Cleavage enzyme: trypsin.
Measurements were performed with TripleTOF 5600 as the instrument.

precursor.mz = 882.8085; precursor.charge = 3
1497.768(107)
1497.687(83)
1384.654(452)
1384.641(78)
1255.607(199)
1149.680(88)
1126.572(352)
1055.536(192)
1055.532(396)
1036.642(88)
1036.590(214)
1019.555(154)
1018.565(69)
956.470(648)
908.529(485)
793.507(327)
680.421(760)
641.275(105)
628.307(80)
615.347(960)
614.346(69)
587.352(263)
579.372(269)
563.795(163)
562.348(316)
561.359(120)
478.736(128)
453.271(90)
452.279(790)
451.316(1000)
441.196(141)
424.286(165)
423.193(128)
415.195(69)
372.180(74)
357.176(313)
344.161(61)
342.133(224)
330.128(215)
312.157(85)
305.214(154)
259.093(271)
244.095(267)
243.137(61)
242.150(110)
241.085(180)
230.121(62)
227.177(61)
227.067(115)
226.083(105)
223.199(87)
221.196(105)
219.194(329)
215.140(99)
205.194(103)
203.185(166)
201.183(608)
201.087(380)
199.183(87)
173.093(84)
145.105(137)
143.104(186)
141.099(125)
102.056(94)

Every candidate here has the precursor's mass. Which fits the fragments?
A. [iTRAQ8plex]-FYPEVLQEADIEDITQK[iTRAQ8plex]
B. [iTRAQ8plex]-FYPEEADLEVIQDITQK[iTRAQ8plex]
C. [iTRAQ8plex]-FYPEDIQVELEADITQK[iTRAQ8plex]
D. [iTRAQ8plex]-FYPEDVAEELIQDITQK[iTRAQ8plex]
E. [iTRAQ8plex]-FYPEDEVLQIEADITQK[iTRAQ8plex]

[iTRAQ8plex]-FYPEDVAEELIQDITQK[iTRAQ8plex], labeled D. Matched b and y ions by option: 7 for A, 10 for B, 8 for C, 15 for D and 8 for E.

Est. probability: 99%
Matched peaks: internal AE-CO 173.093, internal AE 201.087, internal IT 215.140, internal LI 227.177, internal IQ 242.150, internal EE 259.093, cleaved tag 305.214, internal AEE 330.128, internal IQD 357.176, a1 424.286, internal PEDV 441.196, y1 451.316, b1 452.279, y2-NH3 562.348, y2 579.372, a2 587.352, b2 615.347, internal PEDVAE 641.275, y3 680.421, y4 793.507, y5 908.529, b5 956.470, y6-H2O 1018.565, y6-NH3 1019.555, y6 1036.590, b6 1055.536, b7 1126.572, y7 1149.680, b8 1255.607, b9 1384.654, b10 1497.768